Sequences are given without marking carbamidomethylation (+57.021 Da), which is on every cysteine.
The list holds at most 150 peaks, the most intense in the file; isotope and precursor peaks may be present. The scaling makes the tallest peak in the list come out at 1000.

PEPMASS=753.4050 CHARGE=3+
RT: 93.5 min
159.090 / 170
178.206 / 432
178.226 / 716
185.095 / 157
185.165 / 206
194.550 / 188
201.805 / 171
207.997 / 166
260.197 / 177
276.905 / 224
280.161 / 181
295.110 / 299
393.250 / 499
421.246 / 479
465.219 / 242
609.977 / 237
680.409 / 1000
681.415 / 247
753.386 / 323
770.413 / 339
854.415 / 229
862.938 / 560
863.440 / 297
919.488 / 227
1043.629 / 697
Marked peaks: {"260.197": "y2 +IK", "680.409": "y6", "862.938": "y13(2+)", "919.488": "y14(2+) +L", "421.246": "b4", "280.161": "a3", "393.250": "a4", "159.090": "imm. W", "681.415": "y6 iso1", "863.440": "y13(2+) iso1"}
Leading candidate: [Gln->pyro-Glu]-QPVILWK[GG]EMDQLPVHSIK
Probability: 60%

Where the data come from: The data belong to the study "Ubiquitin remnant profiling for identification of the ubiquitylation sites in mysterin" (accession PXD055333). The sample was sourced from Homo sapiens. Protease used: trypsin. Spectra were recorded on Orbitrap Fusion Lumos using HCD fragmentation.